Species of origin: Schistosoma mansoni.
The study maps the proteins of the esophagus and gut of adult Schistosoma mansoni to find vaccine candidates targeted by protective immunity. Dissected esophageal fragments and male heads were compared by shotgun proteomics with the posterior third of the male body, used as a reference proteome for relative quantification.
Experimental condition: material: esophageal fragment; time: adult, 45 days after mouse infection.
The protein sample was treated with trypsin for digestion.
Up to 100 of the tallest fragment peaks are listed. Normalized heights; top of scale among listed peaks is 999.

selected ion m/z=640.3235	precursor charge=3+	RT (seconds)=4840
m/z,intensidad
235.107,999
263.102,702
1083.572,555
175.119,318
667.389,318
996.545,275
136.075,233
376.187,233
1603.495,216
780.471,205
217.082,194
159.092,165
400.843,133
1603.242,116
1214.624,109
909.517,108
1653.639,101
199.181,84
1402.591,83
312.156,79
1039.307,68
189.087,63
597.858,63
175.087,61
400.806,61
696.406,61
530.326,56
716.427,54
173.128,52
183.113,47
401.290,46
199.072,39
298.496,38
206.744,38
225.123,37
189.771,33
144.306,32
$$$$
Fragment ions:
175.119 → y1
189.087 → internal SE-CO
199.072 → internal SE-H2O
217.082 → internal SE
235.107 → a2
263.102 → b2
376.187 → b3
401.290 → y3
530.326 → y4
667.389 → y5
780.471 → y6
909.517 → y7
996.545 → y8
1083.572 → y9
1214.624 → y10
Peptide candidates:
- DFLLSEMSSEIHEIIR, 0.99
Modifications: none; Molecular formula: C84H135N21O28S; Calculated mass: 1917.9506 Da; Share of listed intensity explained: 69%; Bonds covered: 11 of 15; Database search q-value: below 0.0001